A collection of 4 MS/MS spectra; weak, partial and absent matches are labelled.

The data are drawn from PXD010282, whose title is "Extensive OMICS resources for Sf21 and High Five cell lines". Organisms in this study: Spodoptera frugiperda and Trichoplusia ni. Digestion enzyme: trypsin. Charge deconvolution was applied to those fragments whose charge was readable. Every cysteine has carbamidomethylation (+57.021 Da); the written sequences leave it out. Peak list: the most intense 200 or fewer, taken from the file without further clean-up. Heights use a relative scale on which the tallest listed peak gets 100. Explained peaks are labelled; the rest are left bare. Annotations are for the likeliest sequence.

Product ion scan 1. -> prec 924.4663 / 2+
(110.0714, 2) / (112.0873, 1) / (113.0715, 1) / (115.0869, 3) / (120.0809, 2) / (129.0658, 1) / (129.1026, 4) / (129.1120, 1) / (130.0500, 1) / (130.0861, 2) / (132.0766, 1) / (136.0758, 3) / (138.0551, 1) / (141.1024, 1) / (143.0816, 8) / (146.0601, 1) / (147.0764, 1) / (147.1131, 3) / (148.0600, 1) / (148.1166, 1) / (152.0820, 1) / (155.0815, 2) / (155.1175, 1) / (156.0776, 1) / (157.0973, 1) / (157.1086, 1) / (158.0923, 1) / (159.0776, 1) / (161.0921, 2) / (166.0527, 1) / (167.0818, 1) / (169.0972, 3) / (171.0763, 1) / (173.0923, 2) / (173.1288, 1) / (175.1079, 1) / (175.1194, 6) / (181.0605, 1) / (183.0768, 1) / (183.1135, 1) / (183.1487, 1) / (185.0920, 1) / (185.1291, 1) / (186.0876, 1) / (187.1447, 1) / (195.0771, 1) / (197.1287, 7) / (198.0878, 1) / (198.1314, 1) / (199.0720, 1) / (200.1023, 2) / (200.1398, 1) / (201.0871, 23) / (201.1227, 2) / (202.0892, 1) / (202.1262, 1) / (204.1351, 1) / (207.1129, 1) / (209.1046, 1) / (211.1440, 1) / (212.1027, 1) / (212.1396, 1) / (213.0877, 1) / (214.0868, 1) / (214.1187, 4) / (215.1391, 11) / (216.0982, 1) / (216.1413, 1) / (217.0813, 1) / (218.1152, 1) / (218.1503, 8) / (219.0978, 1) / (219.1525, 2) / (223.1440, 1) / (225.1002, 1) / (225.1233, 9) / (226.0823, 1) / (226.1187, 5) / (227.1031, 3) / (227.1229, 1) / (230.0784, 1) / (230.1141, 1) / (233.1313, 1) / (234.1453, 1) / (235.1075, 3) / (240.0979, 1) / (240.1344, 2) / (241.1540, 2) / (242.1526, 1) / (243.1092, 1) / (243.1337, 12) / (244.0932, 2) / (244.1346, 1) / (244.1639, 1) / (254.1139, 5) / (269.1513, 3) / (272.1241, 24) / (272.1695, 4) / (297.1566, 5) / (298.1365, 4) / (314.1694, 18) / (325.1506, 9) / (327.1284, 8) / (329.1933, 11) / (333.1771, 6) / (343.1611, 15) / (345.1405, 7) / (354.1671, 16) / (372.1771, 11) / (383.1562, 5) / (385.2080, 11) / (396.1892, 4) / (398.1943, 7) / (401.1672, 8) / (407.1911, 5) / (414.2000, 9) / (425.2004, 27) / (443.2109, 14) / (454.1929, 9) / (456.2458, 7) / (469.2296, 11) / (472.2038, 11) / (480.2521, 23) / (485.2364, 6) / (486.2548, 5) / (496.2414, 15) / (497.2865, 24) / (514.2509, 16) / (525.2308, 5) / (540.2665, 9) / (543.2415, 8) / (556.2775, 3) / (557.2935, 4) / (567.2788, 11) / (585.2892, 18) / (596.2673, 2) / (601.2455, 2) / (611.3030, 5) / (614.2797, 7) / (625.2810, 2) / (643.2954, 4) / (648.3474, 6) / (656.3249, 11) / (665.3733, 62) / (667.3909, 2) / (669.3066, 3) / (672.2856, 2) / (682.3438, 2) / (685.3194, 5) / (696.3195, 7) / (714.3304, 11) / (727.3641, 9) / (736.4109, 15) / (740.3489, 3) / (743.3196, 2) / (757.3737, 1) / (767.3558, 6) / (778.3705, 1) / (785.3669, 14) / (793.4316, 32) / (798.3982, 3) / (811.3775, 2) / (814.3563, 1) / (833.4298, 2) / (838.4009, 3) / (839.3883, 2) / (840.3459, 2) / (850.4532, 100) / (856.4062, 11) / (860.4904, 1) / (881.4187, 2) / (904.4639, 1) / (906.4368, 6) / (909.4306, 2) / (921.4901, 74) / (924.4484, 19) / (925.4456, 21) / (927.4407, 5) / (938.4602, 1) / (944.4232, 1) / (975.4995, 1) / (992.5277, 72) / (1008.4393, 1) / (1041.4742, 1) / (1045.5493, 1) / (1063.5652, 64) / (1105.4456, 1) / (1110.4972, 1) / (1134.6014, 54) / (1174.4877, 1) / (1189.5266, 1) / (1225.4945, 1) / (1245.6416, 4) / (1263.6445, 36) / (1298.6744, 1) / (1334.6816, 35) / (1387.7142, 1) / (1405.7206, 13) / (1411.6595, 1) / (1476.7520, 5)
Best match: unidentified
Neutral mass: 1846.918 Da

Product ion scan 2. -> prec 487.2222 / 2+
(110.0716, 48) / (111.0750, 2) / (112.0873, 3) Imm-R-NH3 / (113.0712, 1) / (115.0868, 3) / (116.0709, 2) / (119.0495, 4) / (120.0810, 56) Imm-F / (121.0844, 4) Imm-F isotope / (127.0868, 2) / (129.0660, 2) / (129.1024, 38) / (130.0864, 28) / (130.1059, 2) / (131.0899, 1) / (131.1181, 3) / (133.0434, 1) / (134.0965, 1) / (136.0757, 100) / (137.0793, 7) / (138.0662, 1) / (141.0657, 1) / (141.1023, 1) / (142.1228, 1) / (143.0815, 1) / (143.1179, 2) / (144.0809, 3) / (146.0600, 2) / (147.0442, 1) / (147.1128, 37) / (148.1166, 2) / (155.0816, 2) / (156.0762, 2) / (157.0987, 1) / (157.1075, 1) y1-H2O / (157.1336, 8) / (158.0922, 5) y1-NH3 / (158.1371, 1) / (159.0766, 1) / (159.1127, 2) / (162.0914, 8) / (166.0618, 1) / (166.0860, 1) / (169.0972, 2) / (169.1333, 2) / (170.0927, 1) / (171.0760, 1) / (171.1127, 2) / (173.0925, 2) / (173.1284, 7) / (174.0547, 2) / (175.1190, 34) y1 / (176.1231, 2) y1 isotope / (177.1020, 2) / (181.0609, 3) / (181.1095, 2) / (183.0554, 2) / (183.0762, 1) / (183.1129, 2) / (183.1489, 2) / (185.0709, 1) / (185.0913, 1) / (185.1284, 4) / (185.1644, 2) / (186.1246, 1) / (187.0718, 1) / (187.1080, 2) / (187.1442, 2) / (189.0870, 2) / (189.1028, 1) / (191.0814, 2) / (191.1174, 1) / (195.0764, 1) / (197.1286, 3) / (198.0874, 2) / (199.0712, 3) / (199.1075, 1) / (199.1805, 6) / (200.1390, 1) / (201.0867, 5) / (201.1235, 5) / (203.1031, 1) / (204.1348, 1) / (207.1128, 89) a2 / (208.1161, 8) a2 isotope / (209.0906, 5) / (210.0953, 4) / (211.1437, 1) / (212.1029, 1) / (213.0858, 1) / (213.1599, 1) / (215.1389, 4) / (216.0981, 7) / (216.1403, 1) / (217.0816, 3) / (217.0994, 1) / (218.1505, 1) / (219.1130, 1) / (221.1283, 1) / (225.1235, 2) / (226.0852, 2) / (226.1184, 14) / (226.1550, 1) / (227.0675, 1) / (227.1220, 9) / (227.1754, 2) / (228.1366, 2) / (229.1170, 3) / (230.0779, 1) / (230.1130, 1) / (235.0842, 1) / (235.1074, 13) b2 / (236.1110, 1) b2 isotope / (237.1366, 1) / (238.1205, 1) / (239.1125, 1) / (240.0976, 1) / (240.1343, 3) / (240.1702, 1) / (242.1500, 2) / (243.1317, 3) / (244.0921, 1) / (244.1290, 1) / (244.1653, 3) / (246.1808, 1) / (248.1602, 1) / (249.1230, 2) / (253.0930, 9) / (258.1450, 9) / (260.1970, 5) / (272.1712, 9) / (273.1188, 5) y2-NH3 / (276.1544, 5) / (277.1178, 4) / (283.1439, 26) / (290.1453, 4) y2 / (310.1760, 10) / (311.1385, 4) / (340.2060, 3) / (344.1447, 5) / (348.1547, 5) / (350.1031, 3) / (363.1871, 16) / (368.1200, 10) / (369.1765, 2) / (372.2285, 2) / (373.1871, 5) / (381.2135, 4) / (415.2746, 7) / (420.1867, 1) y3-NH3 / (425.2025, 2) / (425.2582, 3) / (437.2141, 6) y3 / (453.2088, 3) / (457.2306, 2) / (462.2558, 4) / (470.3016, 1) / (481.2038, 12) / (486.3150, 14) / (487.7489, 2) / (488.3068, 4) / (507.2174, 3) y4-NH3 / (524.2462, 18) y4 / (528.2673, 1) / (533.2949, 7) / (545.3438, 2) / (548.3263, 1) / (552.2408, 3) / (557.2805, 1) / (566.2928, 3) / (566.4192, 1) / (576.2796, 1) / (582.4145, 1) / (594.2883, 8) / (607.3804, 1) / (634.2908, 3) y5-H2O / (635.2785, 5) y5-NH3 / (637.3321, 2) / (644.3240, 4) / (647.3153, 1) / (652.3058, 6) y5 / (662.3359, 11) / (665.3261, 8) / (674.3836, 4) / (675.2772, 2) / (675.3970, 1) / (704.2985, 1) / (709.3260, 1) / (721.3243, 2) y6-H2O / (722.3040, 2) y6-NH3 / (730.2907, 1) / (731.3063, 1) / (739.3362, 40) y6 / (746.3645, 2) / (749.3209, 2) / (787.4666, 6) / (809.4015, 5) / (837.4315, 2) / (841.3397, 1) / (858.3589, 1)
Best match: SFSQSFDR
How sure: highly likely, 95%
Calculated monoisotopic mass: 972.4301 Da
Neutral mass: 972.430 Da

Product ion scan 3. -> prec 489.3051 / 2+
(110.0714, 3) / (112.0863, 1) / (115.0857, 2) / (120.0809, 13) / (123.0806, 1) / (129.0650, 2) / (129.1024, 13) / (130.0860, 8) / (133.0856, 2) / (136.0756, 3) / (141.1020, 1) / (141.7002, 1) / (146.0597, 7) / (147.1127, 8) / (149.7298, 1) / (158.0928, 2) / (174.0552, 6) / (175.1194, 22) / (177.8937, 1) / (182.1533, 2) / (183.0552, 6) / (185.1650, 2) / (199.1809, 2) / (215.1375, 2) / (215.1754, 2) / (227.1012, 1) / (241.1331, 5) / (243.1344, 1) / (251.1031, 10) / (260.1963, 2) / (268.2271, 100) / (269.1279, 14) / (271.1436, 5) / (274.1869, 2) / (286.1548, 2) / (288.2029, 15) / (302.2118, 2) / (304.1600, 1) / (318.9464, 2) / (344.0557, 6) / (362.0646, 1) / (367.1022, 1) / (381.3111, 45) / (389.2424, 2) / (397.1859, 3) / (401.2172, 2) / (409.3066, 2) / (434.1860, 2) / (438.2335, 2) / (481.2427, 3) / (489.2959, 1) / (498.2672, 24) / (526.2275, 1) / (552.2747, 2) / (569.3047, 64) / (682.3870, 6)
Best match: not identified
Neutral mass: 976.596 Da

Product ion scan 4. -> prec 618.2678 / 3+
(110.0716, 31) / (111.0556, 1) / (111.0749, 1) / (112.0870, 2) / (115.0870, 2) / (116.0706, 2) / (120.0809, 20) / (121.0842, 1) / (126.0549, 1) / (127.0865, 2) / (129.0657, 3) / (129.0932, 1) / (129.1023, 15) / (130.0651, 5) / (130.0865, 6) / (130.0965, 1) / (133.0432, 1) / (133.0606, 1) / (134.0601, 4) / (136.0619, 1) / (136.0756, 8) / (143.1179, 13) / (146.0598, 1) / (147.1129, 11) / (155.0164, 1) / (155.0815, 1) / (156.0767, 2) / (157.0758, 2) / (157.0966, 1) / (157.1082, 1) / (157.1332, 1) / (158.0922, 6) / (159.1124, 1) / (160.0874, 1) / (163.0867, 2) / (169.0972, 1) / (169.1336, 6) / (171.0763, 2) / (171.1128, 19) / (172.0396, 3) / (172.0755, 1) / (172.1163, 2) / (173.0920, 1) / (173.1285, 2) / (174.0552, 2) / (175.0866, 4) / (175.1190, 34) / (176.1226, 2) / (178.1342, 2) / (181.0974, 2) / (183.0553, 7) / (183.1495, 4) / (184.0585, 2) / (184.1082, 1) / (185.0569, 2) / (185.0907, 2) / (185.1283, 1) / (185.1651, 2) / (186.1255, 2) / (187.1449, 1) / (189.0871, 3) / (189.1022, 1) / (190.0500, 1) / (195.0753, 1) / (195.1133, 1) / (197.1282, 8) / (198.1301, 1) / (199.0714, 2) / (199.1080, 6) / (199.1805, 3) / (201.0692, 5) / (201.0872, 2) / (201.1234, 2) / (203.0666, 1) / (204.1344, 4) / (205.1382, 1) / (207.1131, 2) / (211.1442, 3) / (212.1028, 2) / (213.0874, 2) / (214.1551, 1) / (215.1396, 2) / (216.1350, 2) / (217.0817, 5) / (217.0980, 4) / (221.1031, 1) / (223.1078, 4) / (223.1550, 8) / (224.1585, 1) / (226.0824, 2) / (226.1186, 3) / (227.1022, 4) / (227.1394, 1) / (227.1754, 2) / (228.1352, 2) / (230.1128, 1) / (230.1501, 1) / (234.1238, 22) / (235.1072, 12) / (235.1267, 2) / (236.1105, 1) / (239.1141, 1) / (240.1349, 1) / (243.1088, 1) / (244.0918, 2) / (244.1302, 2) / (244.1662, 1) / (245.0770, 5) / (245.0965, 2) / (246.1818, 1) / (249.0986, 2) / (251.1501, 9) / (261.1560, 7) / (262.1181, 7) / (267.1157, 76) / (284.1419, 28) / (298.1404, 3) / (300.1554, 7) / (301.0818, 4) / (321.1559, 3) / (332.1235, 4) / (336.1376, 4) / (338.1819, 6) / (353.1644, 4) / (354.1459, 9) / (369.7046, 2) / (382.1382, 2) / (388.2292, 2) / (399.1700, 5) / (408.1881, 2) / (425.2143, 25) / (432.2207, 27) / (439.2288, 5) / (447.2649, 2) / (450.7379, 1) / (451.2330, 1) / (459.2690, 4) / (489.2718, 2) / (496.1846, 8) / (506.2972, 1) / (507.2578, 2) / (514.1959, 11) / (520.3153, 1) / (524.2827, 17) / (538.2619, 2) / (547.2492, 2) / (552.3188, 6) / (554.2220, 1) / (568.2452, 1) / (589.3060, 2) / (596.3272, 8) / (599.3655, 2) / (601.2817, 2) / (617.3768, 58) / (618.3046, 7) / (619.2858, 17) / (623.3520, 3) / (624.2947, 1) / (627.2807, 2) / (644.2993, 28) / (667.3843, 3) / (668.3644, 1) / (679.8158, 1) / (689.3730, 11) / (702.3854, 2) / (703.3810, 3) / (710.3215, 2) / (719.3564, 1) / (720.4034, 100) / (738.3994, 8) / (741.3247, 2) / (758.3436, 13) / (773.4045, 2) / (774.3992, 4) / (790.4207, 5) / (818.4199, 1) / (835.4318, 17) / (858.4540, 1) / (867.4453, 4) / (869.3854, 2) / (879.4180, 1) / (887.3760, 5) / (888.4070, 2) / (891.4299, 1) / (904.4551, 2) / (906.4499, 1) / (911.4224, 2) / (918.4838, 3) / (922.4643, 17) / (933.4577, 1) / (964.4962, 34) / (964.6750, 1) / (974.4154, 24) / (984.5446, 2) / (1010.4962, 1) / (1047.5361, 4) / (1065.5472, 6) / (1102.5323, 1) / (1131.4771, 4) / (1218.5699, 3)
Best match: no confident match
Neutral mass: 1851.782 Da